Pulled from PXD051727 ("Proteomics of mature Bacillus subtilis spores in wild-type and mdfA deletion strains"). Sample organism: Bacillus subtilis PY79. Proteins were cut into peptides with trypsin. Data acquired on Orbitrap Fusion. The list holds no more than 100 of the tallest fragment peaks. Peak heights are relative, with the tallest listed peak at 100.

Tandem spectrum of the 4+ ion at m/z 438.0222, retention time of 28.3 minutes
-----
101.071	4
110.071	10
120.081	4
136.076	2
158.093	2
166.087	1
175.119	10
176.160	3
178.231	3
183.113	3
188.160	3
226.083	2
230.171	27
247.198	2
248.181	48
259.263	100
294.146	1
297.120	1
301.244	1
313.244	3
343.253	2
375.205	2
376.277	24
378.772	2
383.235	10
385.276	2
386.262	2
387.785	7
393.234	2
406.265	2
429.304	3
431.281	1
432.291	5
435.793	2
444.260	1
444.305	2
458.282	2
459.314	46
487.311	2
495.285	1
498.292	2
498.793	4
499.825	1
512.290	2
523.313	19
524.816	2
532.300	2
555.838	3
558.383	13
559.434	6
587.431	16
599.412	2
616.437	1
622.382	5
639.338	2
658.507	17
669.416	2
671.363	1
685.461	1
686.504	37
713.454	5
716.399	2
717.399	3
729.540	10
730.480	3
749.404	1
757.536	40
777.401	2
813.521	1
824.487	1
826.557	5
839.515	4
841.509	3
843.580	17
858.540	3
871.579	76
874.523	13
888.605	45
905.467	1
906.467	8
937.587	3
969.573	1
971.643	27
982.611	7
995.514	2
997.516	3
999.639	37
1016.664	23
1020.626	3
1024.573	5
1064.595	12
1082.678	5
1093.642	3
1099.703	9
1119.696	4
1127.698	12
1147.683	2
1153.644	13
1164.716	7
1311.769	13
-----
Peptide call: [TMT6plex]-K[TMT6plex]VANQQVM[Oxidation]K[TMT6plex]
Assignment confidence: very strong, 99%
Modified residues: a TMT 6/10/11-plex tag on the N-terminus, a TMT 6/10/11-plex tag on K1, oxidation on M8 and a TMT 6/10/11-plex tag on K9 | Elemental formula: C68[13C]12H140N17[15N]3O20S | Theoretical neutral mass: 1748.0587 Da | Error: +0.6 ppm | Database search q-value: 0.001 | Protein: Large ribosomal subunit protein bL20 (rplT, P55873) | Residues: 33-41 | Species: Bacillus subtilis | Neutral mass: 1748.060 Da | Specificity: one end was not made by the enzyme | Residues the ladder does not order: none
Peak assignments: 871.579: b4+; 459.314: y2-CH4SO+; 757.536: b3+; 999.639: b5+; 686.504: b2+; 971.643: a5+; 230.171: tag ion; 376.277: y1+; 523.313: y2+; 843.580: a4+; 658.507: a2+; 587.431: b1+; 558.383: y3-CH4SO+; 1127.698: b6+; 729.540: a3+; 1099.703: a6+; 982.611: b5-NH3+; 559.434: a1+; 622.382: y3+; 101.071: immonium Q; 555.838: b6-NH3++